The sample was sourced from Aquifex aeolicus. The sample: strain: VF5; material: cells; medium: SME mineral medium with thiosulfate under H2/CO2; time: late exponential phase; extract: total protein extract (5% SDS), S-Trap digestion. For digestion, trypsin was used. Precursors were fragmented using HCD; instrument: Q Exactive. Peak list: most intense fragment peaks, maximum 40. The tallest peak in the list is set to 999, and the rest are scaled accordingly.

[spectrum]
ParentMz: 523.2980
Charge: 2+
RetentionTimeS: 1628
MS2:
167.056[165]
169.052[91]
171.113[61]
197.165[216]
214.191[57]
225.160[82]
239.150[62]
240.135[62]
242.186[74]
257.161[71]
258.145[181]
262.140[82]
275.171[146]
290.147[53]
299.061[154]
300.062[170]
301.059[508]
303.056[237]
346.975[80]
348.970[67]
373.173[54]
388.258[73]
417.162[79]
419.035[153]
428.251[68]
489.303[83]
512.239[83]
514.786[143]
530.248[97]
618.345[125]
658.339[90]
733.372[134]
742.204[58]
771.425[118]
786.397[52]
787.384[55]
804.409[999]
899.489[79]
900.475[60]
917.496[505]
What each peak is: a2 = 214.191; b2-NH3 = 225.160; b2 = 242.186; y2-H2O = 257.161; y2-NH3 = 258.145; y2 = 275.171; y3 = 388.258; int ADET = 417.162; b4 = 428.251; y4 = 489.303; prec-NH3 2+ = 514.786; y5 = 618.345; b6 = 658.339; y6 = 733.372; b7 = 771.425; y7-H2O = 786.397; y7-NH3 = 787.384; y7 = 804.409; b8 = 899.489; y8-NH3 = 900.475; y8 = 917.496
Likeliest peptide: KIADETLQK, 0.99
Precursor error: -0.1 ppm
Cleavages seen: 8 of 8
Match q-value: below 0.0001
Species: Aquifex aeolicus
Residues the ladder does not order: none